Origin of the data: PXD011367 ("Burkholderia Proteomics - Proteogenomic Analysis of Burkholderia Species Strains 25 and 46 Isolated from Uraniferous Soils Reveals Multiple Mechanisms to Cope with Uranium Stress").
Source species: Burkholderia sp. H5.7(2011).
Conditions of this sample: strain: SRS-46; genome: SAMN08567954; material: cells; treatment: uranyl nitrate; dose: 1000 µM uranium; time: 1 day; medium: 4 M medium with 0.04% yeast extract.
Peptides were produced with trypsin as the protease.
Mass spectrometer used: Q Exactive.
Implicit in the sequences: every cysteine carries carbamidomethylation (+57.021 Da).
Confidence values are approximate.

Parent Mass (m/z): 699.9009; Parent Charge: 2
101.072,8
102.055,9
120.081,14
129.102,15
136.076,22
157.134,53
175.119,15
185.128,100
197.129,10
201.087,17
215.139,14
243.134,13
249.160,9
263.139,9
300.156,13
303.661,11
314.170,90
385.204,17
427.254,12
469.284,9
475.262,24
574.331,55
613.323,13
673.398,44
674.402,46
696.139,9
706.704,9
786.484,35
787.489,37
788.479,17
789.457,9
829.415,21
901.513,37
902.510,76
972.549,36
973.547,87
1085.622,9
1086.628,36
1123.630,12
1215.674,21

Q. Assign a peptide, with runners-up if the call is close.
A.
1. LAELADLVVNRVS: 0.99

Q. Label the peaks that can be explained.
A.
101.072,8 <unknown>
102.055,9 <immonium E>
120.081,14 <unknown>
129.102,15 <unknown>
136.076,22 <unknown>
157.134,53 <a2>
175.119,15 <unknown>
185.128,100 <b2>
197.129,10 <unknown>
201.087,17 <int AE>
215.139,14 <int EL-CO>
243.134,13 <int EL>
249.160,9 <unknown>
263.139,9 <unknown>
300.156,13 <int LAD>
303.661,11 <unknown>
314.170,90 <b3>
385.204,17 <unknown>
427.254,12 <b4>
469.284,9 <int VVNR>
475.262,24 <y4>
574.331,55 <y5>
613.323,13 <b6>
673.398,44 <y6>
674.402,46 <unknown>
696.139,9 <unknown>
706.704,9 <unknown>
786.484,35 <y7>
787.489,37 <unknown>
788.479,17 <unknown>
789.457,9 <unknown>
829.415,21 <unknown>
901.513,37 <y8>
902.510,76 <unknown>
972.549,36 <y9>
973.547,87 <unknown>
1085.622,9 <y10>
1086.628,36 <unknown>
1123.630,12 <unknown>
1215.674,21 <unknown>